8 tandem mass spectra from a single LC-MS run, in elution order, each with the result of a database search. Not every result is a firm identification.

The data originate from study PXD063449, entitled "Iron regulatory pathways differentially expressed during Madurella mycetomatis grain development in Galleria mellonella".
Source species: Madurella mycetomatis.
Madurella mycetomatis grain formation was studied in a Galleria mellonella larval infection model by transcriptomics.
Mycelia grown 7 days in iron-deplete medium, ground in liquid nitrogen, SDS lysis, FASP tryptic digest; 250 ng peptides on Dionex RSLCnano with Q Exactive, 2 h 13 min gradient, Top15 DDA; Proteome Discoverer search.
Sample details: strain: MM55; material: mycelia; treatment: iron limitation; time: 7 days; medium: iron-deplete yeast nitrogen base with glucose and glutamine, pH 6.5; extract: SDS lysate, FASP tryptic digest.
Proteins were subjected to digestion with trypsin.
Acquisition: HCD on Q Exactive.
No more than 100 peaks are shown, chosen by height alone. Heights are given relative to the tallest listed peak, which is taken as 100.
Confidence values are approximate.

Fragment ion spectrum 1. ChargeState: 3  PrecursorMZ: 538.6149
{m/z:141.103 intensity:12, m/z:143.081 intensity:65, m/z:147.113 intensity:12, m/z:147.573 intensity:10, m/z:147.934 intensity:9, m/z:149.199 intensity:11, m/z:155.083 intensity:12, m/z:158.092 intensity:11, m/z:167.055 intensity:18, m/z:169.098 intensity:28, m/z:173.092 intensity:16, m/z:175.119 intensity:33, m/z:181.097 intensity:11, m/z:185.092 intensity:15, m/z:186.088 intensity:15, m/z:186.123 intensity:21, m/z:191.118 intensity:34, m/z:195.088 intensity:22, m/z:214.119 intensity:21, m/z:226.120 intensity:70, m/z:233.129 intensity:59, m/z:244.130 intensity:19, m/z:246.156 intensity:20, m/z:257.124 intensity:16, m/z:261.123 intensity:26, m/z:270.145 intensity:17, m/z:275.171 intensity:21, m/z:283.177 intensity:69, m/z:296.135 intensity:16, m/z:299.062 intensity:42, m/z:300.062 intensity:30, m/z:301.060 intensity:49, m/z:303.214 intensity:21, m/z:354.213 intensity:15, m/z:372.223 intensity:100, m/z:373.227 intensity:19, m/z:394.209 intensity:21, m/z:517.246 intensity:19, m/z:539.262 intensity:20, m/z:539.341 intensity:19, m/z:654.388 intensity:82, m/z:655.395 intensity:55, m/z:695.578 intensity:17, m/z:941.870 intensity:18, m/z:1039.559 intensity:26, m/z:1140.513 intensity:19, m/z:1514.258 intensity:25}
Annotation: 147.113 = y1, 275.171 = y2, 372.223 = y3, 654.388 = y6, 1039.559 = y10, 143.081 = b2, 214.119 = b3, 354.213 = y3-18, 394.209 = b5-18, 186.123 = a3, 226.120 = int AAT-18, 244.130 = int AAT, 257.124 = int GQA, 270.145 = int ATP, 283.177 = int PGK, 373.227 = y3 iso1, 655.395 = y6 iso1
What it could be:
1. AAATPYGQAEPGKPQK - highly likely
Modifications: none
Molecular formula: C71H112N20O23
Backbone bonds with an ion: 7 of 15
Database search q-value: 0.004
Source protein: Uncharacterized protein (MMYC01_200745, A0A175WGG9)
Neutral mass: 1612.823 Da

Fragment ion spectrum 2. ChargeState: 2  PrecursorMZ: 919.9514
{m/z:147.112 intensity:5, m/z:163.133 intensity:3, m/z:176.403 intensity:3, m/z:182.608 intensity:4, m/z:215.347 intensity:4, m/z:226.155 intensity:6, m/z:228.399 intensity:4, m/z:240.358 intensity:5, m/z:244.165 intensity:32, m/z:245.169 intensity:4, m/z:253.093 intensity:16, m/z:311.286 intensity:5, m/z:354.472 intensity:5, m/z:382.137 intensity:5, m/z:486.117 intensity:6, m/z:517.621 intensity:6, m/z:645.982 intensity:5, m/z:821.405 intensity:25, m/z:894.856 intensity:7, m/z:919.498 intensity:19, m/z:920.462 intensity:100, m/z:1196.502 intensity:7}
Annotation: 147.112 = y1, 244.165 = y2, 253.093 = b2, 382.137 = b3, 1196.502 = b12, 226.155 = y2-18, 245.169 = y2 iso1
What it could be:
1. DHESAKADAEAAVAIDPK with an M+1 precursor - highly likely
Modifications: none
Molecular formula: C77H124N22O30
Backbone bonds with an ion: 5 of 17
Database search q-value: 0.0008
Source protein: Small glutamine-rich tetratricopeptide repeat-containing protein 2 (MMYC01_209724, A0A175VRT1)
Neutral mass: 1837.888 Da (M+1 peak)

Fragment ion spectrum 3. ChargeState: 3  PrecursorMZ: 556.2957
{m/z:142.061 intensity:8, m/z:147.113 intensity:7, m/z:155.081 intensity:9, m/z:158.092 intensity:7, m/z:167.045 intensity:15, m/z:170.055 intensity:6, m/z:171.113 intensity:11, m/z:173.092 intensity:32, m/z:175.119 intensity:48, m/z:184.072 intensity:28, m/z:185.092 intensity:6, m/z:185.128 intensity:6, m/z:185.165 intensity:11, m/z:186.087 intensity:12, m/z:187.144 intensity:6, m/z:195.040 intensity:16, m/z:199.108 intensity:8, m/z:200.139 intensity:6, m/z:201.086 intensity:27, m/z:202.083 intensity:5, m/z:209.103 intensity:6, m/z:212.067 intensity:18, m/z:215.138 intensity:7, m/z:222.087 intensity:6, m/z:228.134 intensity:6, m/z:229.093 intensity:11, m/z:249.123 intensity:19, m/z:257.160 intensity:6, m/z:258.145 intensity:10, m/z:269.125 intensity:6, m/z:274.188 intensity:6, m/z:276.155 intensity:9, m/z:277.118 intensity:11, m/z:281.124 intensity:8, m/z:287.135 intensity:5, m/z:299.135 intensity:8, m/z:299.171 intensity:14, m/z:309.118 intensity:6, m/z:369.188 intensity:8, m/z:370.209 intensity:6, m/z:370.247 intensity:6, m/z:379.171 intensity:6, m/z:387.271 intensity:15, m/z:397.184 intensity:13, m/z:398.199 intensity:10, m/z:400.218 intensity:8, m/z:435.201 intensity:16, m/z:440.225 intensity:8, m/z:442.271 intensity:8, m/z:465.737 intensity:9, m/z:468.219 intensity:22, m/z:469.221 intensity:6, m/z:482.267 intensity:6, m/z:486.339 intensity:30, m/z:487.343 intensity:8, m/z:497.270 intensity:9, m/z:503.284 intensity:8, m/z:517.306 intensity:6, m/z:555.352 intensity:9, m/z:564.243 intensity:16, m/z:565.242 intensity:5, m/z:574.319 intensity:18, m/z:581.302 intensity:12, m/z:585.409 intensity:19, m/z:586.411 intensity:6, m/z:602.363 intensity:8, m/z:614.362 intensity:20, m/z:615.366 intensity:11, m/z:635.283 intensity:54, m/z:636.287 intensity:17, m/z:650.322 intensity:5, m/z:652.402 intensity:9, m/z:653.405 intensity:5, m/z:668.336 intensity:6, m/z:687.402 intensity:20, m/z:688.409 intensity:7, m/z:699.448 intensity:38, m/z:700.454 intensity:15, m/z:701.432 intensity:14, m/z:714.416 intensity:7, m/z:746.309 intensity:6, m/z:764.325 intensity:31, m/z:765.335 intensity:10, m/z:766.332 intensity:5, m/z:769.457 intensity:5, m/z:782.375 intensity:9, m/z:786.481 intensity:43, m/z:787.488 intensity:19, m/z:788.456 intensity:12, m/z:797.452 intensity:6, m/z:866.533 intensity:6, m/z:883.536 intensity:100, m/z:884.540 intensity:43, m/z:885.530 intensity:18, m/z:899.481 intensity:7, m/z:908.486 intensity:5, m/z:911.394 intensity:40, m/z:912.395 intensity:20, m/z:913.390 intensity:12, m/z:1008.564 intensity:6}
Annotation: 147.113 = y1, 276.155 = y2, 503.284 = y4, 574.319 = y5, 687.402 = y6, 788.456 = y7, 397.184 = b4, 468.219 = b5, 581.302 = b6, 668.336 = b7, 782.375 = b8, 440.225 = b9^2, 258.145 = y2-18, 379.171 = b4-18, 650.322 = b7-18, 369.188 = a4, 469.221 = b5 iso1, 688.409 = y6 iso1
What it could be:
1. ASTHAISNPTLANIEK - highly likely
Modifications: none
Molecular formula: C71H119N21O25
Backbone bonds with an ion: 11 of 15
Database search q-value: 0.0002
Source protein: Cytochrome c oxidase polypeptide V (MMYC01_208968, A0A175VWF9)
Neutral mass: 1665.865 Da

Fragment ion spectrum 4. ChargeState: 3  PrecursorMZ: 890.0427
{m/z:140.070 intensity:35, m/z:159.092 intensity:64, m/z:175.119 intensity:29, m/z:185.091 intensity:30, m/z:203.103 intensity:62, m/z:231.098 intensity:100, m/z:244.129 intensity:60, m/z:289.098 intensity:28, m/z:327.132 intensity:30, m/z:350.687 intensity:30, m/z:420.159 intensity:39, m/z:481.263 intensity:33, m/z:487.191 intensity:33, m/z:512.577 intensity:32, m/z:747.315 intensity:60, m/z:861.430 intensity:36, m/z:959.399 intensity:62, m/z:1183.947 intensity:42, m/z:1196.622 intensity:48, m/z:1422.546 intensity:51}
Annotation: 1422.546 = y12, 231.098 = b2, 747.315 = b7, 959.399 = b9, 203.103 = a2, 244.129 = int DK, 289.098 = int C[+57.0215]Q, 159.092 = Imm-W
What it could be:
1. TEASDKDPDWVDDADLEEEC[+57.0215]QAK with an M+2 precursor - about even
Neutral mass: 2667.106 Da (M+2 peak)

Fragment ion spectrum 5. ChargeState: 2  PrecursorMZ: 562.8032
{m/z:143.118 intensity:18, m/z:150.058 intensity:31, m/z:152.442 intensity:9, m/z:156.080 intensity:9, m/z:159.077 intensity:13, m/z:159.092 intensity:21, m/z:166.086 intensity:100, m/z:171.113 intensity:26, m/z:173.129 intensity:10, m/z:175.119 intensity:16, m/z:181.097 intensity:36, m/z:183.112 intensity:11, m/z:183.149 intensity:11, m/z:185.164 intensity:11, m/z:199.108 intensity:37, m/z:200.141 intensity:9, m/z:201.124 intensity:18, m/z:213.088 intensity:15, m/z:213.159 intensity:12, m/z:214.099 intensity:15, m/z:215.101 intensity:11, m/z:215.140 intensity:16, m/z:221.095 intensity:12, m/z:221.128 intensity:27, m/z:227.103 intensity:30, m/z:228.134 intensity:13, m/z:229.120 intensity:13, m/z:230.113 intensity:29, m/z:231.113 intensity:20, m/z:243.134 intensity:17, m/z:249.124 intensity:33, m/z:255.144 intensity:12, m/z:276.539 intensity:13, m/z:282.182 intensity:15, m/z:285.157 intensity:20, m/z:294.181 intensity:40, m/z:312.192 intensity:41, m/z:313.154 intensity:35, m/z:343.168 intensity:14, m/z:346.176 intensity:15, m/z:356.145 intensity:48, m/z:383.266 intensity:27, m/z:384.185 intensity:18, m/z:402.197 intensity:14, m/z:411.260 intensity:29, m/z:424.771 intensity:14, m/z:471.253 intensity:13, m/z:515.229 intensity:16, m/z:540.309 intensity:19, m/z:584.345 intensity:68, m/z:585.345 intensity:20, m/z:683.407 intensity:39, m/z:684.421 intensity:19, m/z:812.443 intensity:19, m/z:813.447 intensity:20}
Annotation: 166.086 = y1, 313.154 = y2, 471.253 = b5, 584.345 = b6, 683.407 = b7, 812.443 = b8, 255.144 = b3-18, 294.181 = int PTL-18, 312.192 = int PTL, 411.260 = int PTLV, 585.345 = b6 iso1, 813.447 = b8 iso1
What it could be:
1. SGKPTLVEFF - almost certain
Modifications: none
Molecular formula: C54H81N11O15
Backbone bonds with an ion: 5 of 9
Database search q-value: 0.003
Source protein: protein disulfide-isomerase (MMYC01_203543, A0A175WBI8)
Neutral mass: 1123.592 Da

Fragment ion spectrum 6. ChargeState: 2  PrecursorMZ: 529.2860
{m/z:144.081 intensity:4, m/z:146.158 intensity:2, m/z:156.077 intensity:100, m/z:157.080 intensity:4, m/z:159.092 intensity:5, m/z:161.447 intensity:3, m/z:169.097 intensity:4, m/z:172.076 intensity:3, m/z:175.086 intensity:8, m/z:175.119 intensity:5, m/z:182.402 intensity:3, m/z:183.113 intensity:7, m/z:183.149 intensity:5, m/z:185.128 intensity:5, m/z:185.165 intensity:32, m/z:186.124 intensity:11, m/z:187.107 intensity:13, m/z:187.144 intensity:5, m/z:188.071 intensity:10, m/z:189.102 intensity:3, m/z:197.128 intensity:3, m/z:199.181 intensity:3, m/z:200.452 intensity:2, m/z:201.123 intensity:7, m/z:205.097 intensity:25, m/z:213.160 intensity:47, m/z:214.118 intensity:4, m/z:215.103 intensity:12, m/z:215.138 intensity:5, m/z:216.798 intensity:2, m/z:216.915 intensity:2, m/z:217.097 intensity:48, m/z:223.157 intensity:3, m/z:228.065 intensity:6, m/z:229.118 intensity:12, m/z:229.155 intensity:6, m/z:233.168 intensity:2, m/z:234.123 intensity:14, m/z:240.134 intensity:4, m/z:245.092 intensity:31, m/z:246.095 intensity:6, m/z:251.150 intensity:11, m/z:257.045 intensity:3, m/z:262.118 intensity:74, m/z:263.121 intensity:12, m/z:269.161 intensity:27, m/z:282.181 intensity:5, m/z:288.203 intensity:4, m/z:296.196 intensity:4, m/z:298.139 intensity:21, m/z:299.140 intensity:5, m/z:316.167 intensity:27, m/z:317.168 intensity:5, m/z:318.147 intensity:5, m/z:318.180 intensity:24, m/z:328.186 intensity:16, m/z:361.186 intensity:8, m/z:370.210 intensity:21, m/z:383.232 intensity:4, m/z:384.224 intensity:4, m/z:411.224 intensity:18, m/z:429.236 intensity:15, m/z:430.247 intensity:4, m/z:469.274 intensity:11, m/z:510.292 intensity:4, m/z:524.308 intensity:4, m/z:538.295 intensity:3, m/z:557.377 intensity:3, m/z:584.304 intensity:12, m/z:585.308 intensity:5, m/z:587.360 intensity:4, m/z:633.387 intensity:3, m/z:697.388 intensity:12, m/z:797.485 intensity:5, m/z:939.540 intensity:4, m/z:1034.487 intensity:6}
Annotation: 156.077 = y1, 269.161 = y2, 370.210 = y3, 469.274 = y4, 584.304 = y5, 697.388 = y6, 262.118 = b2, 361.186 = b3, 251.150 = y2-18, 245.092 = b2-17, 234.123 = a2, 328.186 = int VLD, 429.236 = int LDVT, 157.080 = y1 iso1, 246.095 = b2-17 iso1, 263.121 = b2 iso1, 585.308 = y5 iso1
What it could be:
1. FNVLDVTLH - almost certain
Modifications: none
Molecular formula: C49H76N12O14
Backbone bonds with an ion: 7 of 8
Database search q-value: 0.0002
Source protein: Elongation factor 2 (MMYC01_204380, A0A175W8E2)
Neutral mass: 1056.557 Da

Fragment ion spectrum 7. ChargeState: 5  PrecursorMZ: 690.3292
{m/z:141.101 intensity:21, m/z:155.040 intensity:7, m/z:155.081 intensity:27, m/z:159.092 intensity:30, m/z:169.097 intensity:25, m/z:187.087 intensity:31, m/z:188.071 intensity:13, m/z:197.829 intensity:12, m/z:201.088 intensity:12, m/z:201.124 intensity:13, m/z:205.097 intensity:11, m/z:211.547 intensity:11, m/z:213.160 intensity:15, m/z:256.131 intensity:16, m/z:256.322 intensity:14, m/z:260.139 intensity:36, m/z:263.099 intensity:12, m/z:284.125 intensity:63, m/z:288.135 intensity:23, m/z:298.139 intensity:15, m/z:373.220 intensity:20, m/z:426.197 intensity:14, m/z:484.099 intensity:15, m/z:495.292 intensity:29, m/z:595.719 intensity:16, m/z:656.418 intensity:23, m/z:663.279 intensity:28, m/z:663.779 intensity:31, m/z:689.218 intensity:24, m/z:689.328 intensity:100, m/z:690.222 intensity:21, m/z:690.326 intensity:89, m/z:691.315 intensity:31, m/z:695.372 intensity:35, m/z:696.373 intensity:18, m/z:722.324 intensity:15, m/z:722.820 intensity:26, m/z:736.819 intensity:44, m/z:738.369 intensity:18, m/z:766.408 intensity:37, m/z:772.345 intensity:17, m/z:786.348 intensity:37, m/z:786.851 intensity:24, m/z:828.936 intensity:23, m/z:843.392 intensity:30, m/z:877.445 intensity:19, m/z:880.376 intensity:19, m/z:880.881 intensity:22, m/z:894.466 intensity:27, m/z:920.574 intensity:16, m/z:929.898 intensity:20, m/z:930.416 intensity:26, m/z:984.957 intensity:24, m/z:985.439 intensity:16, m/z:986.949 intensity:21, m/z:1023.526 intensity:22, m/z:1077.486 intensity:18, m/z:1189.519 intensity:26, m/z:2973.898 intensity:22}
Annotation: 495.292 = y4, 695.372 = y6, 766.408 = y7, 894.466 = y8, 288.135 = b2, 880.376 = b13^2, 877.445 = y8-17, 260.139 = a2, 284.125 = int PGE, 298.139 = int EPA, 426.197 = int PAEQ, 159.092 = Imm-W, 696.373 = y6 iso1, 880.881 = b13^2 iso1
What it could be:
1. TWEDYDRFFSQHFVIPGEPAEQAAEGYKK with an M+2 precursor - highly likely
Modifications: none
Molecular formula: C159H221N39O48
Backbone bonds with an ion: 6 of 28
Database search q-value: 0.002
Source protein: Phospholipase (MMYC01_206256, A0A175VY89)
Neutral mass: 3446.610 Da (M+2 peak)

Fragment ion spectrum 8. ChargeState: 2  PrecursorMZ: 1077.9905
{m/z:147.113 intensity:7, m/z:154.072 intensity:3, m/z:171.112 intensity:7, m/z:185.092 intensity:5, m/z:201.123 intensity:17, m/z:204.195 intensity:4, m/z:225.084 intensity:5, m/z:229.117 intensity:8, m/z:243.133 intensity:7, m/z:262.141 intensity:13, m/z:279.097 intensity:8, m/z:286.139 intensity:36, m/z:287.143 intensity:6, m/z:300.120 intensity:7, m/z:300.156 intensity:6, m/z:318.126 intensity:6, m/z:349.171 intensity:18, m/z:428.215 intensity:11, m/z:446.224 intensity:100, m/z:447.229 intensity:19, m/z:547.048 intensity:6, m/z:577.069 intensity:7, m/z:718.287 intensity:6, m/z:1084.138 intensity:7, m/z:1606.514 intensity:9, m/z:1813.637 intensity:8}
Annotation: 147.113 = y1, 262.141 = y2, 349.171 = y3, 446.224 = y4, 171.112 = b2, 286.139 = b3, 428.215 = y4-18, 185.092 = int PS, 201.123 = int DL-28, 229.117 = int DL, 243.133 = int LE, 279.097 = int DY, 300.120 = int PSD, 300.156 = int ADL, 287.143 = b3 iso1, 447.229 = y4 iso1
What it could be:
1. VADLEDYDFDNLDAIPSDK - highly likely
Modifications: none
Molecular formula: C94H139N21O37
Backbone bonds with an ion: 6 of 18
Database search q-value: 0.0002
Source protein: NADPH--cytochrome P450 reductase (cprA, A0A175W4I6)
Neutral mass: 2153.966 Da